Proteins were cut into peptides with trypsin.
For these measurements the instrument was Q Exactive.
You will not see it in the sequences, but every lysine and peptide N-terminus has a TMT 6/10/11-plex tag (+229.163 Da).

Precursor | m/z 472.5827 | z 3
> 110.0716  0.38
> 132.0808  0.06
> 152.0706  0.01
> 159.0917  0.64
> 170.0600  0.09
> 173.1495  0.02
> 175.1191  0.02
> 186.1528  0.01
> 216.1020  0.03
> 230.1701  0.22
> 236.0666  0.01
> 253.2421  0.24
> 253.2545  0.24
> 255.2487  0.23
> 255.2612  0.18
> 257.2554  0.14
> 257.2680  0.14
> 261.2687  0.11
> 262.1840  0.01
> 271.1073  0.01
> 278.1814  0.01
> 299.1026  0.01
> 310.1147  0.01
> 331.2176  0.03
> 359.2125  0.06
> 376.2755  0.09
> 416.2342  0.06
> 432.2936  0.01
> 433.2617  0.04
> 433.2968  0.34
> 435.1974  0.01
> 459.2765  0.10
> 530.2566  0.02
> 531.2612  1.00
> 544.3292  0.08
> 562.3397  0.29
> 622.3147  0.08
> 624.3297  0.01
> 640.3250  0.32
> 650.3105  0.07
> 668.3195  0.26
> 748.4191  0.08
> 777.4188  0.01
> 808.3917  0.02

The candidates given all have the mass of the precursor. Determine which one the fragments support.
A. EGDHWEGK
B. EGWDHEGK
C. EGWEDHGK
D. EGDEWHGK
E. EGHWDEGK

Answer: A

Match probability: 99%
Assigned peaks:
| m/z | ion |
|---|---|
| 531.2612 | b3 |
| 159.0917 | imm W |
| 110.0716 | imm H |
| 433.2968 | y2 |
| 640.3250 | a4 |
| 562.3397 | y3 |
| 668.3195 | b4 |
| 230.1701 | whole tag |
| 376.2755 | y1 |
| 748.4191 | y4 |
| 544.3292 | y3-H2O |
| 650.3105 | b4-H2O |
| 359.2125 | b1 |
| 416.2342 | b2 |
| 331.2176 | a1 |
| 310.1147 | int(GDH) |